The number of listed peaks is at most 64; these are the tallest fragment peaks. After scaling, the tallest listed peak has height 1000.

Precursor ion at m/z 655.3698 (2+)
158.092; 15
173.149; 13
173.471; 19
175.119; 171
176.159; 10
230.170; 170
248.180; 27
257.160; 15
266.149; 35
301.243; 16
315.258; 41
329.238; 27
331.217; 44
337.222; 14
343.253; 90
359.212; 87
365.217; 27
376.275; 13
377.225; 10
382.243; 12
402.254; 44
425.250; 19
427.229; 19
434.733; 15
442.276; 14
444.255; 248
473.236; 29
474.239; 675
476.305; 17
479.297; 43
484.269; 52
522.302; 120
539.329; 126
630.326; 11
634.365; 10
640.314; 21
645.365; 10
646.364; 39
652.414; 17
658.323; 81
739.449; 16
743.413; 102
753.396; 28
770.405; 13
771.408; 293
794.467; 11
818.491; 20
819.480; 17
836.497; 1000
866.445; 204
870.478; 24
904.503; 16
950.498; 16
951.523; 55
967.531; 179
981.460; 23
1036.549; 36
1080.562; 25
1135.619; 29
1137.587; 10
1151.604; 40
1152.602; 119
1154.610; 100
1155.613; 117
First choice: [TMT6plex]-EDPSLPPAVR [very strong]
Mods: a TMT 6/10/11-plex tag on the N-terminus
Formula: C55[13C]4H97N14[15N]O18
Calculated monoisotopic mass: 1308.7241 Da
Precursor error: +0.8 ppm
Share of listed intensity explained: 66%
Backbone bonds with an ion: 8 of 9
Species: Chaetomium thermophilum
Peaks accounted for:
ion	m/z
y1	175.119
y4	442.276
y5	539.329
y6	652.414
y7	739.449
y8	836.497
y9	951.523
b1	359.212
b2	474.239
b4	658.323
b5	771.408
b8	1036.549
b9	1135.619
y1-NH3	158.092
y2-NH3	257.160
y4-NH3	425.250
y5-NH3	522.302
y8-H2O	818.491
b4-H2O	640.314
b5-H2O	753.396
a1	331.217
a4	630.326
a5	743.413
precursor-H2O(2+)	646.364
internal PPA	266.149
internal PPAV	365.217
cleaved tag	230.170

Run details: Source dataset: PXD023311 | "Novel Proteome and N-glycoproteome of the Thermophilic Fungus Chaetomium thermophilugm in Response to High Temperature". Taxonomy: Thermochaetoides thermophila. Sample conditions: strain: CGMCC 3.17990; material: mycelium; medium: CCM medium; time: 3 days growth; temperature: 30, 50 and 55 °C mixed in one TMT set; fraction: 6. Digestion protease: trypsin. Mass spectrometer: Q Exactive Plus. Fragmentation method: HCD.